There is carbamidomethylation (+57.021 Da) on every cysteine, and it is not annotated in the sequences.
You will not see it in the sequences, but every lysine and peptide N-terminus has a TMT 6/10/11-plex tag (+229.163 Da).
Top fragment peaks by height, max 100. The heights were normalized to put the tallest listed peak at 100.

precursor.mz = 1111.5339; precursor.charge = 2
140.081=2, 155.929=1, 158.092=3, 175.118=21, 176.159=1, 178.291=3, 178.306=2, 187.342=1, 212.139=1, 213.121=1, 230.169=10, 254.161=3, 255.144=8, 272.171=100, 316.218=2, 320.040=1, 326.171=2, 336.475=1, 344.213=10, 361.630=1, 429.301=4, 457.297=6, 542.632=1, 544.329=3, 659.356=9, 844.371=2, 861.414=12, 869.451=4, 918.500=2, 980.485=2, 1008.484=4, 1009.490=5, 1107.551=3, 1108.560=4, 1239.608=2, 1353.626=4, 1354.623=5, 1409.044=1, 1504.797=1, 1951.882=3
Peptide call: NLSDSDFVMDGSQPLDPR, firm
PTMs: only the fixed ones
Error: +0.4 ppm
Cleavages seen: 10 of 17
Observed mass: 2221.053 Da
Peptide ends: one end was not made by the enzyme
Residues the ladder does not order: S5-D6, M9-D10, G11-D16
Matched peaks: [(175.118, "y1"), (272.171, "y2"), (869.451, "y8"), (344.213, "b1"), (457.297, "b2"), (544.329, "b3"), (659.356, "b4"), (861.414, "b6"), (1008.484, "b7"), (1107.551, "b8"), (1353.626, "b10"), (158.092, "y1-NH3"), (254.161, "y2-H2O"), (255.144, "y2-NH3"), (316.218, "a1"), (429.301, "a2"), (980.485, "a7"), (326.171, "PLD internal"), (230.169, "cleaved tag"), (1009.490, "b7 M+1"), (1108.560, "b8 M+1"), (1354.623, "b10 M+1")]

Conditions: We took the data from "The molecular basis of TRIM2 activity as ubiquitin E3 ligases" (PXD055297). The study's record names Homo sapiens and Mus musculus. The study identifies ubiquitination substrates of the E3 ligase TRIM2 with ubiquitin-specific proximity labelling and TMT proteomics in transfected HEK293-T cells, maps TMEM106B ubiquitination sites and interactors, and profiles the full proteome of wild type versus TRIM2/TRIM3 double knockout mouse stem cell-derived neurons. Experimental condition: method: TMT isobaric labelling, high pH reversed-phase fractionation, nanoLC-MS/MS DDA; fraction: fraction 7. Digestion: trypsin. Precursor fragmentation: HCD.